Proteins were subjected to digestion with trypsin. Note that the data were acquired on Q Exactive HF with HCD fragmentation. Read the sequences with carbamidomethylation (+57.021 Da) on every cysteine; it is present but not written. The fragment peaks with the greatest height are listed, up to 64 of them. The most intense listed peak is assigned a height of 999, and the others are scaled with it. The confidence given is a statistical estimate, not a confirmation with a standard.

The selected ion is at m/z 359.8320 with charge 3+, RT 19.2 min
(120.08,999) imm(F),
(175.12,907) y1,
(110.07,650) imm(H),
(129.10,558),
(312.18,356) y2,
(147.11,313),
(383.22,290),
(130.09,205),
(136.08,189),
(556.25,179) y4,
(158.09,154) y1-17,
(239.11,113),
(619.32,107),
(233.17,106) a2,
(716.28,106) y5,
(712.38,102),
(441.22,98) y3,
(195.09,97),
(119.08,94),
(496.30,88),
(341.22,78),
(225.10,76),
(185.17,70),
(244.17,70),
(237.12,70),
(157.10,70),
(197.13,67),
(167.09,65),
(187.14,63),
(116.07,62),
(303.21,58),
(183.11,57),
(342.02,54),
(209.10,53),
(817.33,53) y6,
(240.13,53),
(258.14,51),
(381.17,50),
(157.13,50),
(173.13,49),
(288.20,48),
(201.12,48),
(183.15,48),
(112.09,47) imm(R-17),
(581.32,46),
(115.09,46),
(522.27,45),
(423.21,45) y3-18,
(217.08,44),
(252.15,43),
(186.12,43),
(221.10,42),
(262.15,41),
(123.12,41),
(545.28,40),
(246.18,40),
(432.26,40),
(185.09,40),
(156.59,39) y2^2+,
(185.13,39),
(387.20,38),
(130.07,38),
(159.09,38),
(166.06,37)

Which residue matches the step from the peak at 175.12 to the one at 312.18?
The gap amounts to 137.06; the matching residue is histidine (H) at residue mass 137.06.

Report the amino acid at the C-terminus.
The residue is arginine (R).

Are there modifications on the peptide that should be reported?
No, none.

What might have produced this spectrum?
FLTCDEHR [confident, 99%]

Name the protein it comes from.
Inositol 1,4,5-trisphosphate-gated calcium channel ITPR1 (Itpr1, P11881), residues 250 to 257.

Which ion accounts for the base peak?
m/z 120.08: imm(F), the immonium ion of phenylalanine.